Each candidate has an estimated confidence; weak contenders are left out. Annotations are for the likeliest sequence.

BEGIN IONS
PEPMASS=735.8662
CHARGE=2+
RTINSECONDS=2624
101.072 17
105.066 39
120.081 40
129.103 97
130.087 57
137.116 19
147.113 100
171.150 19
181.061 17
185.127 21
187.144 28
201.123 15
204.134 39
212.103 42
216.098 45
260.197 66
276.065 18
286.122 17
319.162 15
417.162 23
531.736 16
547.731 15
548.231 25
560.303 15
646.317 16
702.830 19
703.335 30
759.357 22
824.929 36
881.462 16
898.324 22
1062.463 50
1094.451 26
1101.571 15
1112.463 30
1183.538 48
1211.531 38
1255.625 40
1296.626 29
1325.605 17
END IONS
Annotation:
| m/z | ion |
|---|---|
| 147.113 | y1 |
| 260.197 | y2 |
| 1255.625 | y11 |
| 216.098 | b2 |
| 898.324 | b8 |
| 1112.463 | b10 |
| 1211.531 | b11 |
| 129.103 | y1-H2O |
| 130.087 | y1-NH3 |
| 1094.451 | b10-H2O |
| 1183.538 | a11 |
| 101.072 | immonium Q |
Call: SQGC(cam)SEQVLTVLK, carrying a sodium ion in place of a proton (+21.982 Da) at an undetermined site
Assignment confidence: possible, 40%

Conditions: In terms of species, the sample is from Homo sapiens. Experimental condition: strain: HEK293T; material: nuclear extract pull-down; extract: mononucleosome pull-down, in-gel digest; bait: H2AK119ub1 mononucleosome and unmodified H2A mononucleosome mixed. Digestion protease: trypsin. Setup: Q Exactive, HCD.